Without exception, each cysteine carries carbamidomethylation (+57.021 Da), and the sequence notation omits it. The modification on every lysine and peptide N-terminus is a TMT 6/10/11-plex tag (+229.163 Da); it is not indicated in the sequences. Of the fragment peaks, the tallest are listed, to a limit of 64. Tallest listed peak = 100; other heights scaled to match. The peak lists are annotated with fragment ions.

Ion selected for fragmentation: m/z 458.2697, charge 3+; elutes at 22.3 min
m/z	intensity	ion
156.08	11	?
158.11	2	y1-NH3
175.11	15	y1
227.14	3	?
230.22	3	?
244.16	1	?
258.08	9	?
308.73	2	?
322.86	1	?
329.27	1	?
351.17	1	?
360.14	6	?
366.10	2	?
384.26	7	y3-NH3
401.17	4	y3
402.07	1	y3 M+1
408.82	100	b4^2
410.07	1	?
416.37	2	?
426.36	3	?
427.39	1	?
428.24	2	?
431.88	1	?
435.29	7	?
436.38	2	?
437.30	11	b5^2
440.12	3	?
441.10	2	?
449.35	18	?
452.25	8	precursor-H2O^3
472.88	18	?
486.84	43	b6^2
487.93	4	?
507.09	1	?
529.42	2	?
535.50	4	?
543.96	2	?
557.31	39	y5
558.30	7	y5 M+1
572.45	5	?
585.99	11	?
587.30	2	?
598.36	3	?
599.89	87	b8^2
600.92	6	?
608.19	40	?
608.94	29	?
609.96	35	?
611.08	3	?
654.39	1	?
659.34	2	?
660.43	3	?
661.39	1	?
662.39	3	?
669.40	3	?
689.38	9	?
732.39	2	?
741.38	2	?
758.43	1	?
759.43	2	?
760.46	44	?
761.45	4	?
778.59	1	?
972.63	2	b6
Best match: GKGDGVPER 99%
Share of listed intensity explained: 50% | Cleavages seen: 4 of 8 | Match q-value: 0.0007 | Measured neutral mass: 1371.787 Da | Order not shown by the fragments: G1-D4, P7-E8

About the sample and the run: Taxonomy: Homo sapiens. Experimental condition: fraction: 18. The proteins underwent trypsin digestion. Spectra were acquired by CID fragmentation; the instrument was Orbitrap Fusion Lumos. Fragment m/z values are accurate only to about 0.5.